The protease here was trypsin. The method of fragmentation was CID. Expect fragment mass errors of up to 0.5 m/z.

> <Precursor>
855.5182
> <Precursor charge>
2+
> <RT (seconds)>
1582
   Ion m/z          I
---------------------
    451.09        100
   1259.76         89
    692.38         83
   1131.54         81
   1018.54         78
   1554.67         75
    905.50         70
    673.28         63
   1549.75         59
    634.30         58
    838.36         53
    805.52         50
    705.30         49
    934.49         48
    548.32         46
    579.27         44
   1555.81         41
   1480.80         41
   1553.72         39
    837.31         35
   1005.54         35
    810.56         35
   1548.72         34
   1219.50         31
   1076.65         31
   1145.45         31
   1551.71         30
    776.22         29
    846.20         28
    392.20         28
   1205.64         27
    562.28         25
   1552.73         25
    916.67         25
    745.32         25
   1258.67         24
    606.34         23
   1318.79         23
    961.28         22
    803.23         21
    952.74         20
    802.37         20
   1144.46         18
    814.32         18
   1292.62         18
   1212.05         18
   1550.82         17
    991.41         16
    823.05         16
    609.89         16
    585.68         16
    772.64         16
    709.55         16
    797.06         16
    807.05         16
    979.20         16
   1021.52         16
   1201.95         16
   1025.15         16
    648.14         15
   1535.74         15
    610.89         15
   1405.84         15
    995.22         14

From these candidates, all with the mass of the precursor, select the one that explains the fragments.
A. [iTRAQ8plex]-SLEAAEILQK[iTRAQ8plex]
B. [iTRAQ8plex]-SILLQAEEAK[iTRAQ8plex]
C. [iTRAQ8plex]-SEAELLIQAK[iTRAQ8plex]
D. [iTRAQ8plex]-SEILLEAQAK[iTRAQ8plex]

(A)
Count the b and y ions that match: 17 for A, 6 for B, 4 for C and 6 for D.

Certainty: confident, 99%
Fragment assignments: b1 (392.20) | y2-NH3 (562.28) | y2 (579.27) | a3 (606.34) | b3 (634.30) | y3 (692.38) | b4 (705.30) | b5 (776.22) | y4 (805.52) | b6 (905.50) | y5 (934.49) | y6 (1005.54) | b7 (1018.54) | y7 (1076.65) | b8 (1131.54) | y8 (1205.64) | b9 (1259.76) | y9 (1318.79)